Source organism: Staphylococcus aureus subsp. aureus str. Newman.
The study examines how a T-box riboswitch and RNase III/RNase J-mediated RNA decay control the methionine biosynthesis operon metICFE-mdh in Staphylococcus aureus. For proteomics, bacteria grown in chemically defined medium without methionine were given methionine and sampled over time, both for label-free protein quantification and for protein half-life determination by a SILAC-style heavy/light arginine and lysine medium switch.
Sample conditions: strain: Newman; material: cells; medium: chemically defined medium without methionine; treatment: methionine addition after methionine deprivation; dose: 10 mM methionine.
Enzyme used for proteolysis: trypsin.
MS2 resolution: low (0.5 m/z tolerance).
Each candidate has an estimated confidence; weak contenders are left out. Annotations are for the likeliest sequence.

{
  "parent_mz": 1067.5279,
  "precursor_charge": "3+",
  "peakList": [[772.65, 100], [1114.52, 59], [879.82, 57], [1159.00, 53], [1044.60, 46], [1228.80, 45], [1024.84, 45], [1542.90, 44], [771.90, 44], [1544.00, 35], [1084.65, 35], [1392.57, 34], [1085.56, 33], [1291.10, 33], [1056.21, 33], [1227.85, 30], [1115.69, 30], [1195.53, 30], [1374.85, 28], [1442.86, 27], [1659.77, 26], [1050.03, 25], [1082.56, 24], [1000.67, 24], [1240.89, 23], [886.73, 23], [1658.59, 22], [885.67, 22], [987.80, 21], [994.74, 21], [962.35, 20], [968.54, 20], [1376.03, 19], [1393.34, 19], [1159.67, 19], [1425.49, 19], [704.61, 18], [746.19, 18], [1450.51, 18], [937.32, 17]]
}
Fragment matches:
885.67 y8
1000.67 y9
1227.85 y11
1374.85 y12
1542.90 y14
771.90 y14^2
879.82 y16^2
937.32 y17^2
994.74 y18^2
1291.10 y23^2
1024.84 y28^3
1114.52 b10
1658.59 b15
987.80 b18^2
1195.53 b11-H2O
1115.69 b10 M+1
1376.03 y12 M+1
1544.00 y14 M+1
1659.77 b15 M+1
Sequence: EGMTSDTYTKVDDSQPAFINDILKVEGVK
How sure: good, 90%
Molecular formula: C139H222N34O50S; Theoretical neutral mass: 3199.5595 Da; Share of listed intensity explained: 48%; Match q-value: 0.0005; Measured neutral mass: 3199.562 Da